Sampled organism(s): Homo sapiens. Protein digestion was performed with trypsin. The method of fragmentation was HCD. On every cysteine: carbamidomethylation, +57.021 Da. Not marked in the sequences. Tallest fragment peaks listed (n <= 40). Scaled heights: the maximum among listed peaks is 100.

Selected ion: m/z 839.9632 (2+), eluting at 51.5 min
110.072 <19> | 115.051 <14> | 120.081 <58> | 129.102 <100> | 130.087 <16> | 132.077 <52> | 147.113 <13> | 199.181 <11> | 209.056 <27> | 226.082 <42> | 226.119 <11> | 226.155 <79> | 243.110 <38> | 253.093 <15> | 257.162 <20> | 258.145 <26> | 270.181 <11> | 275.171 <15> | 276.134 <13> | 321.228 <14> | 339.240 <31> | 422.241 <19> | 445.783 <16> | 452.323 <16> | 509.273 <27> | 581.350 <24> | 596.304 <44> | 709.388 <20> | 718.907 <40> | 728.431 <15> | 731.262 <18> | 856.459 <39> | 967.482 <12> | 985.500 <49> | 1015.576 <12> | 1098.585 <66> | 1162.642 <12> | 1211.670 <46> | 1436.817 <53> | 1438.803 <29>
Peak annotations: 147.11 -> y1 | 275.17 -> y2 | 422.24 -> y3 | 509.27 -> y4 | 596.30 -> y5 | 709.39 -> y6 | 856.46 -> y7 | 985.50 -> y8 | 1098.59 -> y9 | 1211.67 -> y10 | 1436.82 -> y12 | 718.91 -> y12^2+ | 243.11 -> b2 | 129.10 -> y1-H2O | 130.09 -> y1-NH3 | 257.16 -> y2-H2O | 258.15 -> y2-NH3 | 967.48 -> y8-H2O | 226.08 -> b2-NH3 | 226.12 -> internal QP | 226.16 -> internal PK | 276.13 -> internal FQ | 339.24 -> internal PKL | 452.32 -> internal PKLI | 728.43 -> internal PKLIEF | 120.08 -> Imm-F
Candidate sequences:
1. NQPKLIEFLSSFQK (confidence 99%)
Intensity explained: 77% | Source protein: Calcium-binding protein 39-like (CAB39L, Q9H9S4) | Protein positions: 297-310 | Measured neutral mass: 1677.912 Da | Order taken from the database: N1-Q2, P3-K4